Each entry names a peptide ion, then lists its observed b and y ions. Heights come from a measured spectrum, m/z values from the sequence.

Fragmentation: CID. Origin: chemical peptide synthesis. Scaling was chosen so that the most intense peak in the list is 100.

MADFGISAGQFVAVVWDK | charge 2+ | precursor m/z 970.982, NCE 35
1. 318.112,4 "b3"
2. 448.219,29 "y3"
3. 465.180,1 "b4"
4. 522.202,7 "b5"
5. 546.298,1 "y9^2"
6. 547.287,53 "y4"
7. 610.327,1 "y11^2"
8. 635.286,27 "b6"
9. 646.356,19 "y5"
10. 710.385,2 "y13^2"
11. 717.393,36 "y6"
12. 722.318,8 "b7"
13. 738.896,2 "y14^2"
14. 793.355,21 "b8"
15. 816.461,17 "y7"
16. 850.376,7 "b9"
17. 869.944,4 "y16^2"
18. 905.462,6 "y17^2"
19. 963.530,19 "y8"
20. 978.435,2 "b10"
21. 1091.588,15 "y9"
22. 1125.503,8 "b11"
23. 1148.610,71 "y10"
24. 1219.647,27 "y11"
25. 1224.572,24 "b12"
26. 1295.609,9 "b13"
27. 1306.679,100 "y12"
28. 1394.677,37 "b14"
29. 1419.763,8 "y13"
30. 1476.785,24 "y14"
31. 1493.746,36 "b15"
32. 1679.825,5 "b16"
33. 1738.880,1 "y16"
34. 1794.852,7 "b17"

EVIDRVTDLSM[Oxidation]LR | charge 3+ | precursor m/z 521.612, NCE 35
1. 175.119,40 "y1"
2. 218.123,10 "y3^2"
3. 229.118,29 "b2"
4. 261.639,44 "y4^2"
5. 288.203,72 "y2"
6. 307.169,11 "b5^2"
7. 318.181,52 "y5^2"
8. 342.202,9 "b3"
9. 375.694,57 "y6^2"
10. 407.227,40 "b7^2"
11. 426.218,76 "y7^2"
12. 435.238,81 "y3"
13. 457.229,69 "b4"
14. 464.740,76 "b8^2"
15. 521.282,3 "b9^2"
16. 522.270,3 "y4"
17. 553.803,33 "y9^2"
18. 564.798,15 "b10^2"
19. 611.316,100 "y10^2"
20. 613.330,24 "b5"
21. 635.354,62 "y5"
22. 638.316,15 "b11^2"
23. 667.858,82 "y11^2"
24. 694.858,77 "b12^2"
25. 712.399,12 "b6"
26. 750.381,65 "y6"
27. 813.446,3 "b7"
28. 851.429,28 "y7"
29. 928.473,16 "b8"
30. 1041.557,2 "b9"
31. 1334.710,1 "y11"

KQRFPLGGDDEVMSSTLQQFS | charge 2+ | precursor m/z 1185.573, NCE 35
1. 381.177,1 "y3"
2. 413.262,3 "b3"
3. 509.235,3 "y4"
4. 560.330,9 "b4"
5. 622.307,2 "b11^2"
6. 622.320,2 "y5"
7. 657.383,1 "b5"
8. 723.367,3 "y6"
9. 737.361,2 "b13^2"
10. 770.467,14 "b6"
11. 780.877,2 "b14^2"
12. 810.399,4 "y7"
13. 824.393,2 "b15^2"
14. 827.489,7 "b7"
15. 874.917,2 "b16^2"
16. 884.510,4 "b8"
17. 897.431,3 "y8"
18. 931.459,14 "b17^2"
19. 995.489,43 "b18^2"
20. 999.537,49 "b9"
21. 1028.472,8 "y9"
22. 1057.497,2 "y19^2"
23. 1059.518,60 "b19^2"
24. 1114.564,60 "b10"
25. 1121.526,12 "y20^2"
26. 1127.540,4 "y10"
27. 1133.052,100 "b20^2"
28. 1243.607,17 "b11"
29. 1256.583,4 "y11"
30. 1342.675,29 "b12"
31. 1371.610,4 "y12"
32. 1473.715,32 "b13"
33. 1486.637,1 "y13"
34. 1543.658,5 "y14"
35. 1560.748,9 "b14"
36. 1600.680,5 "y15"
37. 1647.780,5 "b15"
38. 1713.764,1 "y16"
39. 1748.827,5 "b16"
40. 1810.816,8 "y17"
41. 1861.911,18 "b17"
42. 1957.885,4 "y18"
43. 1989.970,6 "b18"

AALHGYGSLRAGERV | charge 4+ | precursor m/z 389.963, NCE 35
1. 118.086,1 "y1"
2. 143.081,3 "b2"
3. 197.116,1 "b4^2"
4. 202.119,1 "y3^2"
5. 225.627,1 "b5^2"
6. 230.629,1 "y4^2"
7. 256.166,1 "b3"
8. 266.148,1 "y5^2"
9. 267.496,1 "y7^3"
10. 274.187,1 "y2"
11. 296.507,1 "y8^3"
12. 307.158,1 "b6^2"
13. 315.514,1 "y9^3"
14. 335.669,1 "b7^2"
15. 342.854,1 "b10^3"
16. 344.198,1 "y6^2"
17. 366.533,1 "b11^3"
18. 369.868,1 "y10^3"
19. 379.185,1 "b8^2"
20. 393.224,1 "b4"
21. 400.741,1 "y7^2"
22. 403.230,1 "y3"
23. 428.555,1 "b13^3"
24. 434.562,7 "y12^3"
25. 444.257,1 "y8^2"
26. 450.246,1 "b5"
27. 472.257,100 "y13^3"
28. 472.767,100 "y9^2"
29. 480.588,1 "b14^3"
30. 495.936,41 "y14^3"
31. 513.778,1 "b10^2"
32. 531.289,1 "y5"
33. 549.296,1 "b11^2"
34. 554.299,1 "y10^2"
35. 582.810,4 "y11^2"
36. 613.309,1 "b6"
37. 642.328,1 "b13^2"
38. 651.339,1 "y12^2"
39. 670.331,1 "b7"
40. 707.881,1 "y13^2"
41. 757.363,1 "b8"